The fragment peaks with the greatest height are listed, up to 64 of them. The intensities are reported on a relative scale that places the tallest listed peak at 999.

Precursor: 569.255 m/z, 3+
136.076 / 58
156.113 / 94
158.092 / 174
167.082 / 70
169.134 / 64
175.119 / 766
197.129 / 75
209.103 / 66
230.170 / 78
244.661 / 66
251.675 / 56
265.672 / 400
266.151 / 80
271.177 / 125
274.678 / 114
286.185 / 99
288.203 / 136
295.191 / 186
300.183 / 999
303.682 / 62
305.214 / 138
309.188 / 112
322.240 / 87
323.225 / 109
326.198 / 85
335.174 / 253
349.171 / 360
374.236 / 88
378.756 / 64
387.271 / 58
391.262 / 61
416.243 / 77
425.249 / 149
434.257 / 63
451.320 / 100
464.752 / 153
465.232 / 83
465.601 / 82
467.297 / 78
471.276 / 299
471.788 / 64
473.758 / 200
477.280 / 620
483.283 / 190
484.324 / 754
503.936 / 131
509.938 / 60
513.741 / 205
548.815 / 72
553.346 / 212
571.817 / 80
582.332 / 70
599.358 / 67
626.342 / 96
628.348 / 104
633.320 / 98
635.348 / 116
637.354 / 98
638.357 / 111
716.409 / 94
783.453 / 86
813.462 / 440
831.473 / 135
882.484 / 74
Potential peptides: {"(tmtpro)-SLS(ph)PS(ph)HLTEDR": "45%", "(tmtpro)-S(ph)LSPS(ph)HLTEDR": "5%", "(tmtpro)-S(ph)LS(ph)PSHLTEDR": "5%"}
The site of the modification is ambiguous.
Fragment matches for the first candidate: y1 +R = 175.119, y5 = 633.320, y1-17 = 158.092, whole tag = 305.214

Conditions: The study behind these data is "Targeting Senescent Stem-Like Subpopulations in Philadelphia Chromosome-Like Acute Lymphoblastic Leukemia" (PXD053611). This sample is of Mus musculus origin. The sample: run type: fraction series; material: leukemia cells from xenograft; health: CRLF2-rearranged Ph-like B-cell acute lymphoblastic leukemia; treatment: ruxolitinib in vivo; extract: TiO2 phosphopeptide enrichment; mixed channels: ruxolitinib 0, 3, 7, 28, 56 days in two xenograft models; fraction: 10. Digestion: trypsin. The mass spectrometer used was Q Exactive HF, with HCD as the fragmentation method.